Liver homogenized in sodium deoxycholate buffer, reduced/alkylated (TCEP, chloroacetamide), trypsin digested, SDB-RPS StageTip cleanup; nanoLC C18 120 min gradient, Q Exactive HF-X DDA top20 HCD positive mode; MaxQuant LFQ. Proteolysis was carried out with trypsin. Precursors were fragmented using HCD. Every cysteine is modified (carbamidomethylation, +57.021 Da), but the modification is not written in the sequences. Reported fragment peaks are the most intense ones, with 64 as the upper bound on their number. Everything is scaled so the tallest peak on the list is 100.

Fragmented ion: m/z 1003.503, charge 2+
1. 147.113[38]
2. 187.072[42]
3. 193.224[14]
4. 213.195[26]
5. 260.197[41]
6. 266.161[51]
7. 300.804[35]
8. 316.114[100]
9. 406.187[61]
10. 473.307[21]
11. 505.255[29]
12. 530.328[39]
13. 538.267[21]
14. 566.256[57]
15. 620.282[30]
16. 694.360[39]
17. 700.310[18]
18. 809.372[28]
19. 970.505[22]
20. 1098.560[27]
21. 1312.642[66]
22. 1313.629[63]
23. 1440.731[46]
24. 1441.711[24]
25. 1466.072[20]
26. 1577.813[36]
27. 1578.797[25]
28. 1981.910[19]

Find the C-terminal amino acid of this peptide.
Lysine (K)

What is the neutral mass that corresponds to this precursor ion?
Neutral mass: 2004.991 Da; formula: (m/z − 1.00728) × 2.

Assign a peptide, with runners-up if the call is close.
DAEIHKDVQNYYGNVLK [0.99]

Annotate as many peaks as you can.
147.113,y(1)+ +K
260.197,y(2)+ +L
473.307,y(4)+ +NV
530.328,y(5)+ +G
970.505,y(8)+ +NYY
1098.560,y(9)+ +Q
1312.642,y(11)+ +DV
1440.731,y(12)+ +K
1577.813,y(13)+ +H
187.072,b(2)+ +DA
316.114,b(3)+ +E
566.256,b(5)+ +IH
694.360,b(6)+ +K
809.372,b(7)+ +D
1313.629,b(11)+
266.161,internal-HK

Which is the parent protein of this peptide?
Arsenite methyltransferase (As3mt, Q8VHT6), residues 6 to 22.

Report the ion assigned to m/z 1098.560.
What appears at m/z 1098.560 is y(9)+, namely the last 9 residues (QNYYGNVLK), charge 1+.

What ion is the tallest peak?
For m/z 316.114, the assignment is b(3)+: the first 3 residues (DAE), charge 1+.

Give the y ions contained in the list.
y1, y2, y4, y5, y8, y9, y11, y12 and y13.